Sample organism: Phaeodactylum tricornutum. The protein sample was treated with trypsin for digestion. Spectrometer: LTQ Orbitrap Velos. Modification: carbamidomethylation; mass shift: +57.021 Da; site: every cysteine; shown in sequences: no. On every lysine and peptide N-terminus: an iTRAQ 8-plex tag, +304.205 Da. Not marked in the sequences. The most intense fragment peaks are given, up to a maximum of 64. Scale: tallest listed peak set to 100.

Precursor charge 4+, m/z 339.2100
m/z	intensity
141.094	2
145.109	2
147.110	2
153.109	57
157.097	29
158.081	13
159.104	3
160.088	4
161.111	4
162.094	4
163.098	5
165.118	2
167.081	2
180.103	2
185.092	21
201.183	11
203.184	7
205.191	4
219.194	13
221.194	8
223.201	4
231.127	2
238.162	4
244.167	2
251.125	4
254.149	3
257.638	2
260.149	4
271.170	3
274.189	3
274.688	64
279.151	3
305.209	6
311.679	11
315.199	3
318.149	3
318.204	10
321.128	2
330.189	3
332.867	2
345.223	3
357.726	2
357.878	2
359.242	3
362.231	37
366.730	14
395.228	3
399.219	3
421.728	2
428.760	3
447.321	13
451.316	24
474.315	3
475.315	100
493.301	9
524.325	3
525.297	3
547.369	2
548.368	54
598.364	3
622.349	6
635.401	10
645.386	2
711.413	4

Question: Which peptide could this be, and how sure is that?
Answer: GLM[Oxidation]PSPK
Assignment confidence: 0.90

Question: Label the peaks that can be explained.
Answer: 157.10 int(PS-CO), 167.08 int(PS-H2O), 185.09 int(PS), 274.69 y2++, 305.21 whole tag, 318.20 y3++, 357.73 y4-H2O++, 362.23 b1, 366.73 y4++, 447.32 a2, 451.32 y1, 475.32 b2, 548.37 y2, 622.35 b3, 635.40 y3

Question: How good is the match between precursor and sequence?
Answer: The mass error is +11.9 ppm, as the calculated m/z is 339.2060.

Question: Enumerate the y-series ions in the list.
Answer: y1, y2, y3 and y4.